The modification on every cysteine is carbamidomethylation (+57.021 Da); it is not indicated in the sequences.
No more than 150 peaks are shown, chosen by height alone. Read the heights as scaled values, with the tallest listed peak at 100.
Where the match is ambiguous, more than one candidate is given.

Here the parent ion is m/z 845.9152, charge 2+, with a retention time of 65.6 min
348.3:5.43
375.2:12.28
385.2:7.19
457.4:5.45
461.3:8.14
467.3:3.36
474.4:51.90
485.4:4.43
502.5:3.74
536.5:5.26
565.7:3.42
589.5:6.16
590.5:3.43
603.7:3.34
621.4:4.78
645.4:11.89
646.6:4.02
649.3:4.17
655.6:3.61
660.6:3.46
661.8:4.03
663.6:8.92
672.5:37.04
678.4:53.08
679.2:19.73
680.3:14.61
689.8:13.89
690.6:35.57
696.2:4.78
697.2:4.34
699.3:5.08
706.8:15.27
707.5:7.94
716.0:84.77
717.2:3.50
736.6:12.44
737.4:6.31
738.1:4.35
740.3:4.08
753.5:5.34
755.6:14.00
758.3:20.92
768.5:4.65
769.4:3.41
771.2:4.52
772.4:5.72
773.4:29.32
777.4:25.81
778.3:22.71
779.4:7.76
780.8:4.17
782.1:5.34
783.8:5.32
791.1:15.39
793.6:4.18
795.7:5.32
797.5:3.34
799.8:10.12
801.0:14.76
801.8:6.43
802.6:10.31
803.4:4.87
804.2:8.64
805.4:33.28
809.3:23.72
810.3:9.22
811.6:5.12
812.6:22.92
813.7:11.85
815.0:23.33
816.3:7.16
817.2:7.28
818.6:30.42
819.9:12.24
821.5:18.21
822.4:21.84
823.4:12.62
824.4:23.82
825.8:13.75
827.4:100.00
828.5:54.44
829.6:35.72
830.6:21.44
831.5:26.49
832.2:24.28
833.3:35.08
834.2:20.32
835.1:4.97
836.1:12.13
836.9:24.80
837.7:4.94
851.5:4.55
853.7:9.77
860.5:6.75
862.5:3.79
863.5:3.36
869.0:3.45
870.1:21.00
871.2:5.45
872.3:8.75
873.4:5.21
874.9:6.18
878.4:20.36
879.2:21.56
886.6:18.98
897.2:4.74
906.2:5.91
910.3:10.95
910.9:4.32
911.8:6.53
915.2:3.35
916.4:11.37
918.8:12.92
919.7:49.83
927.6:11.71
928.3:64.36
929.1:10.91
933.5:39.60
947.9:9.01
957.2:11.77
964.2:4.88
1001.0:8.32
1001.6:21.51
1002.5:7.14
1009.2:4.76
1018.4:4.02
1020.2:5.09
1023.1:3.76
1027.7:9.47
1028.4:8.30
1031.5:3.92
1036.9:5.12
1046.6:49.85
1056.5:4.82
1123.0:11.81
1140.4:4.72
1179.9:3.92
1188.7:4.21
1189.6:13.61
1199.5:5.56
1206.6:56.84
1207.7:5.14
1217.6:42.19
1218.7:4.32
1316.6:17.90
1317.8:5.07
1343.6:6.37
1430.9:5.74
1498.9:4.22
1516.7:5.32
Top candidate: FISHCLQDTDVSIR, probability 0.99
PTMs: only the fixed ones
Chemical formula: C72H115N21O24S
Share of listed intensity explained: 29%
Backbone bonds with an ion: 10 of 13
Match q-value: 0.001
Protein: AP-1 complex subunit gamma-1 (APL4, Q12028)
Residues: 379-392
Observed mass: 1689.816 Da
Residues whose order the peaks leave open: F1-I2, T9-D10, S12-I13
Ions assigned: [(348.3, "b3"), (375.2, "y3"), (474.4, "y4"), (485.4, "b4"), (645.4, "b5"), (672.5, "y11 2+"), (690.6, "y6"), (716.0, "y12 2+"), (740.3, "b6-H2O"), (758.3, "b6"), (805.4, "y7"), (836.9, "parent-H2O 2+"), (886.6, "b7"), (933.5, "y8"), (1001.6, "b8"), (1002.5, "b8 13C"), (1046.6, "y9"), (1199.5, "b10-H2O"), (1206.6, "y10"), (1207.7, "y10 13C"), (1217.6, "b10"), (1218.7, "b10 13C"), (1316.6, "b11"), (1317.8, "b11 13C"), (1343.6, "y11"), (1516.7, "b13")]

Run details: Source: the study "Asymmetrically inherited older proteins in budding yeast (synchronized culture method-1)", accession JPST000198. Sample species: Saccharomyces cerevisiae. Experimental condition: material: daughter cells; treatment: alpha-factor synchronization; time: one cell cycle after G1 release; fraction: fraction 8. For digestion, trypsin was used. What were the spectra measured on? LTQ Orbitrap. Low-resolution MS/MS; allow 0.5 m/z on fragment masses.